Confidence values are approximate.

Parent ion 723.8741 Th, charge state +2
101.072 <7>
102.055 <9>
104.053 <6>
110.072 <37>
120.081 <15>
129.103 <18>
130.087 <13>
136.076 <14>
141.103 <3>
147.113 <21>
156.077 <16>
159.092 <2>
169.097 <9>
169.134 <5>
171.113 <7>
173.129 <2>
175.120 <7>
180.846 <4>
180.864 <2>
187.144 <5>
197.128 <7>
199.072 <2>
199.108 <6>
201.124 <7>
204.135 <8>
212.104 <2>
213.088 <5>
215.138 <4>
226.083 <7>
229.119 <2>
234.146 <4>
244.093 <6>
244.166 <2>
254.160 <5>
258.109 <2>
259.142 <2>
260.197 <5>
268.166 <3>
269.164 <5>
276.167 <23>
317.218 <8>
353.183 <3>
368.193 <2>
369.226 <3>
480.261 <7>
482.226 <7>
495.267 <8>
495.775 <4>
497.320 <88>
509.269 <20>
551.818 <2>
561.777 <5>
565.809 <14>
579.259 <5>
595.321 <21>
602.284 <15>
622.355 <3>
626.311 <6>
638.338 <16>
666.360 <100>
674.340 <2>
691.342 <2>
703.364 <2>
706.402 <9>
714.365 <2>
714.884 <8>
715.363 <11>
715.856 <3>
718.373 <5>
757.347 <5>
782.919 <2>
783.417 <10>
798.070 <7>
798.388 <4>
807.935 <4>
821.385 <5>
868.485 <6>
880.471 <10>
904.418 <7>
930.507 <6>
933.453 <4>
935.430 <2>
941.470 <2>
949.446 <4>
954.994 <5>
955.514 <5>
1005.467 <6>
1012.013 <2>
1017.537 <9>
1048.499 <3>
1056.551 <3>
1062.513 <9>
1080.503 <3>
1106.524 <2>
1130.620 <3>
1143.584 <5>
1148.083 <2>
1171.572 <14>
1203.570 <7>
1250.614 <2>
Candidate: DIRLQLEACETR, 0.99
Calculated mass: 1445.7297 Da | Precursor mass error: +2.8 ppm | Share of listed intensity explained: 26% | Backbone bonds with an ion: 8 of 11 | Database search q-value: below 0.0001 | Organism: Mus musculus | Precursor neutral mass: 1445.734 Da | Residues whose order the peaks leave open: L6-E7, A8-E10
What each peak is: 101.072 -> imm Q, 102.055 -> imm E, 175.120 -> y1, 201.124 -> a2, 229.119 -> b2, 259.142 -> y2-NH3, 276.167 -> y2, 368.193 -> b3-NH3, 579.259 -> y5, 666.360 -> y11++, 715.363 -> precursor-NH3++, 821.385 -> y7, 868.485 -> b7, 949.446 -> y8, 1062.513 -> y9, 1143.584 -> a10, 1171.572 -> b10

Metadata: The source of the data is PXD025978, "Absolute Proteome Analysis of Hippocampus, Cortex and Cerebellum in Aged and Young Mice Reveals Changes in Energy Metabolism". The biological source of the sample is Mus musculus. Conditions of this sample: strain: C57BL/10J; extract: SDS lysate, MED FASP LysC and trypsin digest. The enzyme used for digestion was trypsin. The instrument was Q Exactive HF, and the fragmentation method was HCD.